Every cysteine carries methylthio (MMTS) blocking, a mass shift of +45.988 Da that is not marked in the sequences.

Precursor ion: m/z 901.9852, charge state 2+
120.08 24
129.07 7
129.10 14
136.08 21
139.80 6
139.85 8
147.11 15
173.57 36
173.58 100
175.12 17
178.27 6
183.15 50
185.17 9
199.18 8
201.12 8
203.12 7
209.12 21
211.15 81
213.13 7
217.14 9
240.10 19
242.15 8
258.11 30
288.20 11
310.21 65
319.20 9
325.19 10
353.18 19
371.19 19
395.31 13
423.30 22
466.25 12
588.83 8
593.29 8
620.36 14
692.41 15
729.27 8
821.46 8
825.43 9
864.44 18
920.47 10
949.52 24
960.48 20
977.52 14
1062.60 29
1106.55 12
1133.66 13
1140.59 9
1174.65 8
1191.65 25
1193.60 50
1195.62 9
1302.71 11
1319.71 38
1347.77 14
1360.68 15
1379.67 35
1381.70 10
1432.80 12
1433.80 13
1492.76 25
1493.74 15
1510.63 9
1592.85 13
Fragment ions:
175.12 y1 +R
466.25 y3 +QY
692.41 y5 +LL
821.46 y6 +E
949.52 y7 +Q
1062.60 y8 +L
1191.65 y9 +E
1319.71 y10 +Q
1432.80 y11 +I
258.11 b2 +EQ
371.19 b3 +L
1302.71 y10-NH3
240.10 b2-H2O
353.18 b3-H2O
136.08 imm(Y)
1433.80 y11 isotope
Peptide: EQLIQELQELLQYR, probability 0.99
Mods: none
Molecular formula: C80H131N21O26
Monoisotopic mass: 1801.9574 Da
Precursor mass error: -0.9 ppm
Explained intensity: 26%
Bonds covered: 10 of 13
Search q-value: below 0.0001
Taxon: Mus musculus
Neutral mass: 1801.956 Da

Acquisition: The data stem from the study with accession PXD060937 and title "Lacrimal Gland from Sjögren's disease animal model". Source species: Mus musculus. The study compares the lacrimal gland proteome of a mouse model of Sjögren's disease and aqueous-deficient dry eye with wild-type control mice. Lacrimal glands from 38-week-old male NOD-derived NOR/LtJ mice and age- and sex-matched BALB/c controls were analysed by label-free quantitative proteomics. The sample: material: lacrimal gland; strain: NOR/LtJ (NOD-derived); health: Sjögren's disease model (dry eye); time: 38 weeks of age; extract: urea lysate, S-Trap tryptic digest. Digest: trypsin. The instrument in this experiment was Orbitrap Fusion ETD; ions were fragmented by HCD.